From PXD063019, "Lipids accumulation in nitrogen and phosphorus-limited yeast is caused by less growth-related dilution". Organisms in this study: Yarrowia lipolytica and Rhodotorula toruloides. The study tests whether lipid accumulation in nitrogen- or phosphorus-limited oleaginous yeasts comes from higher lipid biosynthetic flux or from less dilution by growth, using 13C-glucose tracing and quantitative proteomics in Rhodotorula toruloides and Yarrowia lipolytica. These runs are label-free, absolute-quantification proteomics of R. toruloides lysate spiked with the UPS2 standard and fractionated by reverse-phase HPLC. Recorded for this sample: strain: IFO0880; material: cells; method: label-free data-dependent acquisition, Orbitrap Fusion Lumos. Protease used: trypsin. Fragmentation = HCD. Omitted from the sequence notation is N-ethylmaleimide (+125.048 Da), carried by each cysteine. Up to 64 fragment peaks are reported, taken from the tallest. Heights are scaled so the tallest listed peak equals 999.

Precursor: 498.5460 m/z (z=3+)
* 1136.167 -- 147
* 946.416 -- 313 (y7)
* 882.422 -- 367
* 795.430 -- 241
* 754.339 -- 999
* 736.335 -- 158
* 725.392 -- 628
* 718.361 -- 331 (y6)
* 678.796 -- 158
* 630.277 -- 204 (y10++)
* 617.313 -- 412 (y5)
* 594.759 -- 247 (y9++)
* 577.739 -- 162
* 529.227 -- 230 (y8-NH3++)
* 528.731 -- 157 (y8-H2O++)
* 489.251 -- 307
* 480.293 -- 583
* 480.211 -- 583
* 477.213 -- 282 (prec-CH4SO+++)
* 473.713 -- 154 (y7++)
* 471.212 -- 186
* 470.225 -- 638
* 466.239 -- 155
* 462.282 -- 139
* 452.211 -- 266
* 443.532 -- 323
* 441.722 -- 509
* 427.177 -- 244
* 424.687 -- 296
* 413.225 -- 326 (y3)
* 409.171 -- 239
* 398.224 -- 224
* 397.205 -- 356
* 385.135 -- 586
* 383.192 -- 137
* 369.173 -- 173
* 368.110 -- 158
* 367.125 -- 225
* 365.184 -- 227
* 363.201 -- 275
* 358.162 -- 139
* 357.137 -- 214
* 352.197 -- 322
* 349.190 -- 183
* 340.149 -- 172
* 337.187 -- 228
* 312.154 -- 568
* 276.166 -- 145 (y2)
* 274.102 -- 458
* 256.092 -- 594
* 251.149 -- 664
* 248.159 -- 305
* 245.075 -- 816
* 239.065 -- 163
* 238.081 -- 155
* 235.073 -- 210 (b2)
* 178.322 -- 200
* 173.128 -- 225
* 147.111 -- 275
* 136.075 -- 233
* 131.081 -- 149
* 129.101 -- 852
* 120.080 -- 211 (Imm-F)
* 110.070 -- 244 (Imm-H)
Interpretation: M(ox)SANQCTGFHTR (firm, 99%)
Modified residues: oxidation on M1; Precursor mass error: -1.7 ppm; Termini: one end was not made by the enzyme; Residues whose order the peaks leave open: M1-S2, N4-Q5, G8-F9, T11-R12